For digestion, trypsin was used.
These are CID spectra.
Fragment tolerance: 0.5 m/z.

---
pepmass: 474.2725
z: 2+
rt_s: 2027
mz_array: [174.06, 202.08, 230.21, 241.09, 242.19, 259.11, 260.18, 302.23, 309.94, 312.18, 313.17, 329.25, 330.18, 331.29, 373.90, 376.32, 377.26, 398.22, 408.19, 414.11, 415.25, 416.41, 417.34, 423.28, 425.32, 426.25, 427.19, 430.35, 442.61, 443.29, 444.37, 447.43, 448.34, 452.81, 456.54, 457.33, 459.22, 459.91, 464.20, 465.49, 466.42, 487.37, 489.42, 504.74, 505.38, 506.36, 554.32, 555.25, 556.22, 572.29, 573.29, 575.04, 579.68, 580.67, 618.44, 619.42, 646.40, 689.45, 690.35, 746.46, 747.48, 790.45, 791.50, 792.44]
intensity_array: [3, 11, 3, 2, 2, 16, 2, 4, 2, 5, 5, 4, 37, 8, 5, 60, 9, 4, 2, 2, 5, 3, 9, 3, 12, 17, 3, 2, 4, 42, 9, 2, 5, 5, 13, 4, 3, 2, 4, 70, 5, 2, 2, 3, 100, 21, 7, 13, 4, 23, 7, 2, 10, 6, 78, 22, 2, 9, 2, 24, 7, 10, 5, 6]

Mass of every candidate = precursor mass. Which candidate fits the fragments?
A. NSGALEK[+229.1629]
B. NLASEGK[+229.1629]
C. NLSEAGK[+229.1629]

A, i.e. NSGALEK[+229.1629]. Matching b and y ions: 12 for A, 3 for B and 5 for C.

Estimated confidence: firm
Assignments:
174.06 → a2+
202.08 → b2+
241.09 → b3-H2O+
242.19 → b3-NH3+
259.11 → b3+
312.18 → b4-H2O+
313.17 → b4-NH3+
330.18 → b4+
376.32 → y1+
377.26 → y1+ isotope
415.25 → a5+
417.34 → y6++
425.32 → b5-H2O+
426.25 → b5-NH3+
427.19 → b5-NH3+ isotope
443.29 → b5+
444.37 → b5+ isotope
465.49 → parent-H2O++
487.37 → y2-H2O+
505.38 → y2+
506.36 → y2+ isotope
554.32 → b6-H2O+
555.25 → b6-NH3+
556.22 → b6-NH3+ isotope
572.29 → b6+
573.29 → b6+ isotope
618.44 → y3+
619.42 → y3+ isotope
689.45 → y4+
690.35 → y4+ isotope
746.46 → y5+
747.48 → y5+ isotope